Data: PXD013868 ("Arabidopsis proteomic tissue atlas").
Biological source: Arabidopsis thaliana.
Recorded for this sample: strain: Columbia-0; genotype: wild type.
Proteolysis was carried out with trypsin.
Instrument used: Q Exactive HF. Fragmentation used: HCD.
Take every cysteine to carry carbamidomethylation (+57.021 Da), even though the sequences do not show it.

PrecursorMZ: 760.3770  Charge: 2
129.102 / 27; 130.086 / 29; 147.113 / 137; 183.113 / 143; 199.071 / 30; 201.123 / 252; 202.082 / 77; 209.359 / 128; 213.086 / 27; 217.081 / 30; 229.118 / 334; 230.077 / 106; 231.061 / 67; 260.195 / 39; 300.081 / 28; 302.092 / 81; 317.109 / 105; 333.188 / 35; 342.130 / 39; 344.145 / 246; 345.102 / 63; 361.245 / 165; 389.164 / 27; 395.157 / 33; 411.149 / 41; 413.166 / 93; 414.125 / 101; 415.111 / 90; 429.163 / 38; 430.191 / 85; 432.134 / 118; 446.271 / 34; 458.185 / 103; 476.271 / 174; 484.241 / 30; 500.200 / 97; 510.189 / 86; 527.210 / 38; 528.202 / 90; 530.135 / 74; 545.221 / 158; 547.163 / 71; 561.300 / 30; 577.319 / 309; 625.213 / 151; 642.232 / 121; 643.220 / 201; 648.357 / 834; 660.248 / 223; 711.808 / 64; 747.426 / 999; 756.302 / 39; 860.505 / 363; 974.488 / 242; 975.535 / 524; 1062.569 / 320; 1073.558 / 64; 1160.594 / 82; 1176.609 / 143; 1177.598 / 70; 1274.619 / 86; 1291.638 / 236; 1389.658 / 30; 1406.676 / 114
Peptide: LDDNSDIVATDTIK (0.99)
Modified residues: none | Formula: C63H106N16O27 | Monoisotopic mass: 1518.7413 Da | Error: -1.2 ppm | Observed mass: 1518.739 Da | Residues whose order the peaks leave open: none
Peak identities: {"y7": 747.426, "y6": 648.357, "y9": 975.535, "y8": 860.505, "b2": 229.118, "y10": 1062.569, "y5": 577.319, "a2": 201.123, "b3": 344.145, "y12": 1291.638, "b6": 660.248, "b6-NH3": 643.220, "y4": 476.271, "y3": 361.245, "b5": 545.221, "y11": 1176.609, "y1": 147.113, "b6-H2O": 642.232, "internal DDNS": 432.134, "y13": 1406.676, "internal DN": 230.077, "internal DNS": 317.109, "b4": 458.185, "y12-NH3": 1274.619, "a4": 430.191, "internal NS": 202.082, "internal DD": 231.061, "internal DDN": 345.102, "b7-NH3": 756.302, "y2": 260.195, "b5-H2O": 527.210, "internal TD": 217.081, "internal TD-H2O": 199.071, "y1-NH3": 130.086, "y1-H2O": 129.102, "internal ATDT": 389.164}
Likely also present: ETESVNGELDLGTR, charge 2, m/z 760.36; its peaks: y3 333.188, y4 446.271, y5 561.300, y9 974.488, y10 1073.558, y11 1160.594